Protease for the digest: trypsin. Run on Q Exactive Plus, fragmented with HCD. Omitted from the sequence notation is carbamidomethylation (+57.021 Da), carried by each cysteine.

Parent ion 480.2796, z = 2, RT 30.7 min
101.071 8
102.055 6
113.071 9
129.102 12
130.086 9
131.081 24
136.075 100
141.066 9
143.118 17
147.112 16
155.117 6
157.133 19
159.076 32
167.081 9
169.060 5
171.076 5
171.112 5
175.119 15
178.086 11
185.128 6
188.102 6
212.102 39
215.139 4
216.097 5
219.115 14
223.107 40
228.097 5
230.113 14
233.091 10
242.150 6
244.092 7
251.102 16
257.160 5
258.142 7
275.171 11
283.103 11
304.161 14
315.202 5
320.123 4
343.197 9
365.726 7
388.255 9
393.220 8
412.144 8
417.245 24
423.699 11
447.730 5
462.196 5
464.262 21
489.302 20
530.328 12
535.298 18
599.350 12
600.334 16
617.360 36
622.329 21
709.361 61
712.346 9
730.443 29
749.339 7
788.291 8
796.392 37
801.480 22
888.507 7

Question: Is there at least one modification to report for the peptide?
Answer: Nope.

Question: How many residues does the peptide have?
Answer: Length: 9 residues.

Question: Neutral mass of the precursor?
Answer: Mass (neutral) 958.545 Da, computed as (m/z − 1.00728) × 2.

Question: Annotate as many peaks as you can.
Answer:
ion	m/z
y1 +K	147.112
y2 +Q	275.171
y3 +L	388.255
y4 +T	489.302
y5 +Q	617.360
y6 +I	730.443
y6(2+)	365.726
y7 +A	801.480
y8 +S	888.507
b2 +AS	159.076
b3 +A	230.113
b4 +I	343.197
y1-18	129.102
y1-17	130.086
y2-18	257.160
y2-17	258.142
y5-18	599.350
y5-17	600.334
b2-18	141.066
b3-18	212.102
a2	131.081
a4	315.202
Imm-Q	101.071

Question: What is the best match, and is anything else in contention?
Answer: ASAIQTLQK
ID confidence: 99%

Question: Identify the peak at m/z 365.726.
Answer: At m/z 365.726 the ion is y6(2+), which denotes the last 6 residues (IQTLQK), charge 2+.

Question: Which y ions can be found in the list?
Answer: y1, y2, y3, y4, y5, y6, y7 and y8.

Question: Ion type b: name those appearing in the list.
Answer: b2, b3 and b4.

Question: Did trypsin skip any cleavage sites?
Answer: The peptide contains none.